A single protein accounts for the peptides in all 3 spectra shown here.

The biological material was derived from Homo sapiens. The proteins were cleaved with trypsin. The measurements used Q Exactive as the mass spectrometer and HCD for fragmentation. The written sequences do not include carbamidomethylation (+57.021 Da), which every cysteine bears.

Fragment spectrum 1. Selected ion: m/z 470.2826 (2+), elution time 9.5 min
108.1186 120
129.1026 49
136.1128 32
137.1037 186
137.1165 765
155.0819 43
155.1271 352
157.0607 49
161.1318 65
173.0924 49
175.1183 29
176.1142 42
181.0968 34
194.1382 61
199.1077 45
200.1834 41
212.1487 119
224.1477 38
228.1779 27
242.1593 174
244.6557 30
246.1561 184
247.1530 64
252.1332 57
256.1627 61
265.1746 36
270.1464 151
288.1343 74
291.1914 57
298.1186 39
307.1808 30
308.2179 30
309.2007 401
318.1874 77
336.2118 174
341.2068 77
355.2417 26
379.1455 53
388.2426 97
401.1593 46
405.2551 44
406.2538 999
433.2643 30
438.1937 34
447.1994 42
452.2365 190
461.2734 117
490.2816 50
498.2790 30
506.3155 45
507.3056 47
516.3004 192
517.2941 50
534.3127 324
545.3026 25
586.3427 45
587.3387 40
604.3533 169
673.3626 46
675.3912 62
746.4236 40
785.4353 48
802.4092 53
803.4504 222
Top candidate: K[Label:13C(6)15N(2)]GAAPTPPGK[Label:13C(6)15N(2)] - very strong, 99%
Assigned peaks: [(406.2538, "y4"), (137.1165, "y1-H2O"), (309.2007, "y3"), (155.1271, "y1"), (534.3127, "b6"), (803.4504, "y9"), (516.3004, "b6-H2O"), (336.2118, "b4"), (604.3533, "y6"), (270.1464, "internal APT"), (212.1487, "y2"), (461.2734, "prec-H2O 2+"), (388.2426, "y4-H2O"), (675.3912, "y7"), (194.1382, "b2"), (291.1914, "y3-H2O"), (252.1332, "internal PPG"), (785.4353, "b9"), (507.3056, "y5"), (199.1077, "internal PT"), (506.3155, "a6"), (586.3427, "y6-H2O"), (155.0819, "internal PG"), (746.4236, "y8"), (265.1746, "b3"), (181.0968, "internal PT-H2O"), (307.1808, "b7-H2O 2+"), (433.2643, "b5"), (308.2179, "a4")]

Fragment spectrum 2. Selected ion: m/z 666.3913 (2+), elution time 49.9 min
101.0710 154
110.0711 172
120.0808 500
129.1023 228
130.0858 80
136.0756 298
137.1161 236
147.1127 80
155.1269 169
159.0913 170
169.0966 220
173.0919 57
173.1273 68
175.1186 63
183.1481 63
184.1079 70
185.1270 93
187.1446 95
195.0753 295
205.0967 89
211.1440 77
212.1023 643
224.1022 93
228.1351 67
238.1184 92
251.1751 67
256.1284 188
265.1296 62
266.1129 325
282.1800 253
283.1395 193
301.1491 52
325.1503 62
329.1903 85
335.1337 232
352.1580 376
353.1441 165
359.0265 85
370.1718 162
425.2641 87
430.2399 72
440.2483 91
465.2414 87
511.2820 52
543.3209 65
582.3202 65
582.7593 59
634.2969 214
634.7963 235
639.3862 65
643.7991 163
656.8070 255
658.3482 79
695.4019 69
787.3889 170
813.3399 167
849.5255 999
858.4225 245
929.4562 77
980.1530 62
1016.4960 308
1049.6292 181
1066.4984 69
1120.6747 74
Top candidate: NPASLPLTQAALK[Label:13C(6)15N(2)] - very strong, 99%
Assigned peaks: [(849.5255, "y8"), (212.1023, "b2"), (352.1580, "b4-H2O"), (266.1129, "b3-NH3"), (195.0753, "b2-NH3"), (137.1161, "y1-H2O"), (283.1395, "b3"), (256.1284, "internal PAS"), (1049.6292, "y10"), (155.1269, "y1"), (353.1441, "b4-NH3"), (370.1718, "b4"), (101.0710, "immonium Q"), (238.1184, "internal PAS-H2O"), (440.2483, "internal PLTQ"), (425.2641, "y8 2+"), (465.2414, "b5-H2O"), (1120.6747, "y11"), (184.1079, "a2"), (582.3202, "internal PLTQAA"), (639.3862, "y6"), (265.1296, "b3-H2O"), (301.1491, "internal TQA"), (511.2820, "internal PLTQA")]

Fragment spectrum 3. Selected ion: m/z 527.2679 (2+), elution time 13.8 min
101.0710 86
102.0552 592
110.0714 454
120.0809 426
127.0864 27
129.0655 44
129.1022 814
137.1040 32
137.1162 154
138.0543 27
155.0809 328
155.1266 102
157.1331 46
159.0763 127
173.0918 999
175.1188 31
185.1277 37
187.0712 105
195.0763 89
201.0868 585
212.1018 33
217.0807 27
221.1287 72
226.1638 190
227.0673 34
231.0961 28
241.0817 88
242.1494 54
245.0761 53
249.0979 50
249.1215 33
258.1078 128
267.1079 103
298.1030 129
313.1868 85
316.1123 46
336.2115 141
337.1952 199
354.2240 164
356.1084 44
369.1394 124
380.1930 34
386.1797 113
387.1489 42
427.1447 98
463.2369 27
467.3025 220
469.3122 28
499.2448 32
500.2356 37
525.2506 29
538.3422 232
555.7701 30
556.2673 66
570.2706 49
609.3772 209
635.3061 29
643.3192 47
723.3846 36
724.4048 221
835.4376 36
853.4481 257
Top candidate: AEEDAALQAK[Label:13C(6)15N(2)] - very strong, 99%
Assigned peaks: [(173.0918, "a2"), (102.0552, "immonium E"), (201.0868, "b2"), (853.4481, "y8"), (538.3422, "y5"), (724.4048, "y7"), (467.3025, "y4"), (609.3772, "y6"), (337.1952, "y3-NH3"), (226.1638, "y2"), (354.2240, "y3"), (137.1162, "y1-H2O"), (336.2115, "y3-H2O"), (298.1030, "internal EDA-H2O"), (258.1078, "internal DAA"), (155.1266, "y1"), (427.1447, "b4-H2O"), (101.0710, "immonium Q"), (313.1868, "internal ALQ"), (316.1123, "internal EDA"), (387.1489, "internal EDAA"), (835.4376, "y8-H2O")]

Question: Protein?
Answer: Treacle protein (TCOF1, Q13428).

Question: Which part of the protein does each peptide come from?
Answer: AEEDAALQAK (65-74), KGAAPTPPGK (909-918), NPASLPLTQAALK (1066-1078).

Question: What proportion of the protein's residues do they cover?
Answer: 33 of the 1488 residues, or 2%.